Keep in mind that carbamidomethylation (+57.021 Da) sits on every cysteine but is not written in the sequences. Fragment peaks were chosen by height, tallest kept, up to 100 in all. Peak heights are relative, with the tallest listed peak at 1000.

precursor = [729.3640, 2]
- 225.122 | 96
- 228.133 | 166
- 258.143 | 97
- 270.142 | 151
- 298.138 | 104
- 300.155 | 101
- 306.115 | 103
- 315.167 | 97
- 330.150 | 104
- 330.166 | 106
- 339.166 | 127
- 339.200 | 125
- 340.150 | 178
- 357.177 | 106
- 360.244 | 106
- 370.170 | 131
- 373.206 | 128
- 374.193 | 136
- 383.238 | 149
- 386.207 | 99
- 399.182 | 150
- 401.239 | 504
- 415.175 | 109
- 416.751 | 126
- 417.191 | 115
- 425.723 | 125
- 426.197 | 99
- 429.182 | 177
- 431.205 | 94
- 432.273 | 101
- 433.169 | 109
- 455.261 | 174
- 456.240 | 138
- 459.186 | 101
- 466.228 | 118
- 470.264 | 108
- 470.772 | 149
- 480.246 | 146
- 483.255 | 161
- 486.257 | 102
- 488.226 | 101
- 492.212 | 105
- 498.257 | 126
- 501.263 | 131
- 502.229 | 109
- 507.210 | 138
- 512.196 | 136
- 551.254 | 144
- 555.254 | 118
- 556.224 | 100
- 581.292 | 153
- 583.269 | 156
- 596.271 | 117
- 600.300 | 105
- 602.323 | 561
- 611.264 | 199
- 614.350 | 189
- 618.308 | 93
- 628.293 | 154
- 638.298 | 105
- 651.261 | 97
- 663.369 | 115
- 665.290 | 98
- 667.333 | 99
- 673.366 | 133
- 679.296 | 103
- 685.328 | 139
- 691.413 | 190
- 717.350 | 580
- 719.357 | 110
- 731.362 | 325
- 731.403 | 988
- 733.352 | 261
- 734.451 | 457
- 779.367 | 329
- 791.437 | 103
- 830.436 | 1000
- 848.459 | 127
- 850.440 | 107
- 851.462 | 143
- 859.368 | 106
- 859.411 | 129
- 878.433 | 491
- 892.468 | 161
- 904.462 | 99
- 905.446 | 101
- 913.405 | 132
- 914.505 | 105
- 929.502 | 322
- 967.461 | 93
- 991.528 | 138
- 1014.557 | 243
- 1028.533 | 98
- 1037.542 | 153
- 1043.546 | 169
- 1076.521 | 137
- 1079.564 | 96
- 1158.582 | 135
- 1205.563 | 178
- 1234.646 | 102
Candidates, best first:
  GLEDNVLDGDALAR: high, 90%
Modifications: none | Precursor mass error: -1.6 ppm | Explained intensity: 21% | Bond coverage: 6 of 13 | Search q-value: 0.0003 | Measured neutral mass: 1456.713 Da
Marked peaks: 602.323 [y6] | 717.350 [y7 +D] | 830.436 [y8 +L] | 929.502 [y9 +V] | 1043.546 [y10 +N] | 1158.582 [y11 +D] | 300.155 [b3 +GLE] | 628.293 [b6 +DNV] | 512.196 [b5-NH3] | 611.264 [b6-NH3] | 600.300 [a6] | 357.177 [int(GDAL)]

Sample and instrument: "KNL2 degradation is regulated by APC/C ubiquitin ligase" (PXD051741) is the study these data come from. The sample was prepared from Arabidopsis thaliana. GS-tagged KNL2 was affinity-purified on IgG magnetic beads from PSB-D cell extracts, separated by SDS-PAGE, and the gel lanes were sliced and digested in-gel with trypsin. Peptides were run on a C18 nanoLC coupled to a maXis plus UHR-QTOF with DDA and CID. The sample: extract: IgG bead affinity purification, in-gel tryptic digest. Proteins were digested with trypsin. Source instrument: maXis.